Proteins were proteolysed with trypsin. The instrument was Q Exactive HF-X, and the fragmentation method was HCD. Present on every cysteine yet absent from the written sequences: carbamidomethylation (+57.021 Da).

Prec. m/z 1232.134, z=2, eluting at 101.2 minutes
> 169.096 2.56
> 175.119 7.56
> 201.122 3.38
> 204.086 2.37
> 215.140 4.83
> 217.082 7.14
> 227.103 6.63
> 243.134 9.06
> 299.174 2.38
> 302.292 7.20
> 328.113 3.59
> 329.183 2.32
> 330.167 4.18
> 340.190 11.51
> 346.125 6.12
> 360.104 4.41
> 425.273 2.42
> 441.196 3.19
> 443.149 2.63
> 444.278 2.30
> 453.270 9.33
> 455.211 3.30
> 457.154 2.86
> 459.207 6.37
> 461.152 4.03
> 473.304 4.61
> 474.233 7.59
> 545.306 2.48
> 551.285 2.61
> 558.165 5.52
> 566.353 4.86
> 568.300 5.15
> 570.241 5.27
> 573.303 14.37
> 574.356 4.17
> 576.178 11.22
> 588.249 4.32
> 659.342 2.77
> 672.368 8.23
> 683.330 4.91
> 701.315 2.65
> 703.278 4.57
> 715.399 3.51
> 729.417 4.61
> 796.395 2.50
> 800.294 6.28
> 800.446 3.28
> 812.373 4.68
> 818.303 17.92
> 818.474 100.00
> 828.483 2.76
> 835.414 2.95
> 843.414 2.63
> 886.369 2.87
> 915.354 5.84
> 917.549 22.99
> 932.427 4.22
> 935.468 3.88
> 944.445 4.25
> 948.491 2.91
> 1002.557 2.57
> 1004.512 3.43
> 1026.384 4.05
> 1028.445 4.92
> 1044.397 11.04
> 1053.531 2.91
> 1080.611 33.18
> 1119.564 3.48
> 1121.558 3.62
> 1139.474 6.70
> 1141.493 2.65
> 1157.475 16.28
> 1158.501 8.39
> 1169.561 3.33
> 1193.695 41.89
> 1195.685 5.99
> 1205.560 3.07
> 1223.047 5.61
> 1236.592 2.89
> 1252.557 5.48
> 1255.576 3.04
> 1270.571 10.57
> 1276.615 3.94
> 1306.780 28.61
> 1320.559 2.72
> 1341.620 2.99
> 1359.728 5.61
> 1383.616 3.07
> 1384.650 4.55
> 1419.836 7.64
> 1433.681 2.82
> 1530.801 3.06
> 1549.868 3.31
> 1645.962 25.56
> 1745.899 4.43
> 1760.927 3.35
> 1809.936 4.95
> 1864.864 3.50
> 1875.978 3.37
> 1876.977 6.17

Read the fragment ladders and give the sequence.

Charge 2+ and m/z 1232.134 put the neutral mass of the precursor at 2462.253 Da.

y series, C-terminal residue first, counted from water plus a proton (19.018):
y 473.304: +454.286 = an unassigned stretch
y 574.356: +101.052 = T
y 818.474: +244.118 = tentatively F + P, or L/I + M, order unknown
y 917.549: +99.075 = V
y 1080.611: +163.062 = Y
y 1193.695: +113.084 = L/I
y 1306.780: +113.085 = L/I
y 1645.962: +339.182 = an unassigned stretch
Last y ion to whole peptide (MH+): 817.30 = an unassigned stretch

b series, read from the N-terminus, starting from a proton (1.007):
b2 243.134: +242.127 = tentatively E + L/I, or K + N, order unknown
b3 330.167: +87.033 = S
b4 459.207: +129.040 = E
b5 588.249: +129.042 = E
b6 703.278: +115.029 = D
b7 818.303: +115.025 = D
b8 915.354: +97.051 = P
b9 1044.397: +129.043 = E
b10 1157.475: +113.078 = L/I
b11 1270.571: +113.096 = L/I

Combined: {242.127}SEEDDPELLLYV{244.118}T{454.286}. These steps give only the mass of each gap. Any L could be I.

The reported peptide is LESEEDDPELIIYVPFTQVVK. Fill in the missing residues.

242.127: LE, 242.127 by calculation
244.118: PF, 244.121 by calculation
454.286: QVVK, 454.290 by calculation
Total: 2462.247 Da calculated, 2462.253 Da from the precursor.

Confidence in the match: almost certain
Explained peaks:
a2 215.140
ES internal 217.082
PE internal 227.103
b2 243.134
DDP internal 328.113
TQV internal 329.183
b3 330.167
ESE internal 346.125
EDD internal 360.104
b4-H2O 441.196
PELI internal 453.270
DPEL internal 455.211
EDDP internal 457.154
b4 459.207
SEED internal 461.152
y4 473.304
PFTQ internal 474.233
PELII internal 566.353
b5-H2O 570.241
PFTQV internal 573.303
y5 574.356
b5 588.249
PFTQVV internal 672.368
b6 703.278
PELIIY internal 729.417
b7-H2O 800.294
b7 818.303
y7 818.474
b8 915.354
y8 917.549
b9-H2O 1026.384
b9 1044.397
y9 1080.611
b10-H2O 1139.474
b10 1157.475
y10 1193.695
b11-H2O 1252.557
b11 1270.571
y11 1306.780
y12 1419.836
y14 1645.962
y16 1875.978
y16 13C 1876.977